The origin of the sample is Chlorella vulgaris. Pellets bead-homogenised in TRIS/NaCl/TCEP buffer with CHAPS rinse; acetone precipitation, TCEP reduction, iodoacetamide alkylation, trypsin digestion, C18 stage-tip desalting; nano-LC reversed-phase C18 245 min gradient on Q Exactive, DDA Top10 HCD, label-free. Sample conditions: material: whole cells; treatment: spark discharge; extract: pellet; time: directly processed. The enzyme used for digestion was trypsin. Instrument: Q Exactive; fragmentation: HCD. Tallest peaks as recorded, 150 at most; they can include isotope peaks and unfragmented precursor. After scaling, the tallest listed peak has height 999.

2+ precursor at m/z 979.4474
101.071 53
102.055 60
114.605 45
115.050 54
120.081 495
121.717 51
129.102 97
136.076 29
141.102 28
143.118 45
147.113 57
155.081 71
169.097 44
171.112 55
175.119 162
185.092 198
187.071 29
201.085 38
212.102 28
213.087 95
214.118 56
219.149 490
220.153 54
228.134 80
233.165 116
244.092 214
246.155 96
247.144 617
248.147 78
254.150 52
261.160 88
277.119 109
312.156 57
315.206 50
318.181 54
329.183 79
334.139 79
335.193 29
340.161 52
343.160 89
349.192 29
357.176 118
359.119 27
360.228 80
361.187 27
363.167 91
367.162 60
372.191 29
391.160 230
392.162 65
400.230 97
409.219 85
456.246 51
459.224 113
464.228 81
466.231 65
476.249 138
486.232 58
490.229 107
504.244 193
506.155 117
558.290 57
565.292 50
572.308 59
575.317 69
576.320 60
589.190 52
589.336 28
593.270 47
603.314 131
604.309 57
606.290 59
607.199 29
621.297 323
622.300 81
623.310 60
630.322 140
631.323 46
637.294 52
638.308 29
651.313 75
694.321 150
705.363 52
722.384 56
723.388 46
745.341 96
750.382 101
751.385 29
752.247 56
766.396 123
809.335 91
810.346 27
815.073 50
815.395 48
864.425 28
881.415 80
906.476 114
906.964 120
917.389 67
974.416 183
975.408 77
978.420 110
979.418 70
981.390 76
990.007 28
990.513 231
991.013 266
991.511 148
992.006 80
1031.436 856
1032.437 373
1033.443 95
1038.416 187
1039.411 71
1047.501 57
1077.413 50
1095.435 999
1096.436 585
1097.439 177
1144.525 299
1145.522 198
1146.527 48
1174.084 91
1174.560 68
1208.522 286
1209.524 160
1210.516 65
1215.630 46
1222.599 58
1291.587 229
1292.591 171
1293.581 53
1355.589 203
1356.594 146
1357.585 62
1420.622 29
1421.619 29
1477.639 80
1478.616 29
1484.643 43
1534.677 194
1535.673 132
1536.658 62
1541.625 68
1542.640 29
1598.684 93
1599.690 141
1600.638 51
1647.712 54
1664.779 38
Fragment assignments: 102.055 is imm. E; 120.081 is imm. F; 175.119 is y(1); 219.149 is a(2); 220.153 is a(2) 13C; 228.134 is internal IGG; 244.092 is internal GGE; 246.155 is y(2); 247.144 is b(2); 248.147 is b(2) 13C; 318.181 is internal FIG; 334.139 is internal GEF; 357.176 is internal IGGE; 360.228 is b(3); 391.160 is internal GGEF; 392.162 is internal GGEF 13C; 400.230 is y(4)-CH4SO; 464.228 is y(4); 575.317 is a(6); 593.270 is y(5); 603.314 is b(6); 630.322 is y(6)-CH4SO; 631.323 is y(6)-CH4SO 13C; 694.321 is y(6); 722.384 is a(7); 723.388 is a(7) 13C; 750.382 is b(7); 751.385 is b(7) 13C; 974.416 is y(10)-CH4SO; 981.390 is y(9); 1031.436 is y(11)-CH4SO; 1032.437 is y(11)-CH4SO 13C; 1033.443 is y(11)-CH4SO 13C2; 1038.416 is y(10); 1039.411 is y(10) 13C; 1095.435 is y(11); 1096.436 is y(11) 13C; 1097.439 is y(11) 13C2; 1144.525 is y(12)-CH4SO; 1145.522 is y(12)-CH4SO 13C; 1146.527 is y(12)-CH4SO 13C2; 1208.522 is y(12); 1209.524 is y(12) 13C; 1291.587 is y(13)-CH4SO; 1292.591 is y(13)-CH4SO 13C; 1355.589 is y(13); 1356.594 is y(13) 13C; 1484.643 is y(14); 1534.677 is y(16)-CH4SO; 1535.673 is y(16)-CH4SO 13C; 1598.684 is y(16); 1599.690 is y(16) 13C
Peptide call: VFIGGEFIGGGDDTEAM[+15.9949]AR
Certainty: very high, 99%
Modifications: oxidation on M17 | Share of listed intensity explained: 58% | Bond coverage: 13 of 18 | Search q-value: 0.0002 | From protein: Glutaredoxin domain-containing protein (D9Q98_001263, A0A9D4TZK3) | Taxon: Chlorella vulgaris | Measured neutral mass: 1956.880 Da